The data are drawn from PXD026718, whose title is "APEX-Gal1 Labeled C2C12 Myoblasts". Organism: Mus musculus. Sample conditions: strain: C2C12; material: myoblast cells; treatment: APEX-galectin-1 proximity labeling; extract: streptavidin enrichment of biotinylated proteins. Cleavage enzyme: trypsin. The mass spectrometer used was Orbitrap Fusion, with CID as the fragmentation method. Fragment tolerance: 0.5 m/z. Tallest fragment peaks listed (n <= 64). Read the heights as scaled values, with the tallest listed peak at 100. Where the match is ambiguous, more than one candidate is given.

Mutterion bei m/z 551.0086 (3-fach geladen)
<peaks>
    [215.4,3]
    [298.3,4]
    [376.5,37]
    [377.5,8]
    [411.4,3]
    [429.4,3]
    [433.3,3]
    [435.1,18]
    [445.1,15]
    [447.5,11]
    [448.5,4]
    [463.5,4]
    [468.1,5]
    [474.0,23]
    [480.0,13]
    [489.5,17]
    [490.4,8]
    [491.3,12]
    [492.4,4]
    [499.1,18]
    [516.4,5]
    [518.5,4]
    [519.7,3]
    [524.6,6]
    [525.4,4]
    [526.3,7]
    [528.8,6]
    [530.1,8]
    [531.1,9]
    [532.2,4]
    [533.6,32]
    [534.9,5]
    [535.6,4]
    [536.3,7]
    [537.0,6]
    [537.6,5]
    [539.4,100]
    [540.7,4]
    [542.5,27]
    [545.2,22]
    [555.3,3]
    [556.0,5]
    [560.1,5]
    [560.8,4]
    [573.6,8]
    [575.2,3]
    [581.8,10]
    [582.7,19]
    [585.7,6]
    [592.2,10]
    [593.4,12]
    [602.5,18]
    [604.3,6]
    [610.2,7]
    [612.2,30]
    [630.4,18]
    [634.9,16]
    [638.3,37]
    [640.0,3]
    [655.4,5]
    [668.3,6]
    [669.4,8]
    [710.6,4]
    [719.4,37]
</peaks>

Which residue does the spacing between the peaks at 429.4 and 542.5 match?
Here the gap is 113.1, a match for leucine or isoleucine (L/I) with its residue mass of 113.1.

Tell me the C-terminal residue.
K, lysine.

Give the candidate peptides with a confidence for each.
LTTLLLQHNQIK(tmt)
Confidence: confident, 99%
Runners-up: none found

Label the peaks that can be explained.
376.5 (y1), 489.5 (y2), 435.1 (y5++), 499.1 (y6++), 612.2 (y8++), 719.4 (y10++), 480.0 (y10+++), 215.4 (b2), 429.4 (b4), 542.5 (b5), 638.3 (b11++), 545.2 (parent-H2O+++), 377.5 (y1 13C)

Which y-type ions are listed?
y1, y2, y5, y6, y8 and y10.

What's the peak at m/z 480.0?
For m/z 480.0, the assignment is y10+++: the last 10 residues (TLLLQHNQIK), charge 3+.

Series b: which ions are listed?
b2, b4, b5 and b11.

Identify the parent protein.
Leucine-rich repeat-containing protein 17 (Lrrc17, Q9CXD9), residues 133 to 144.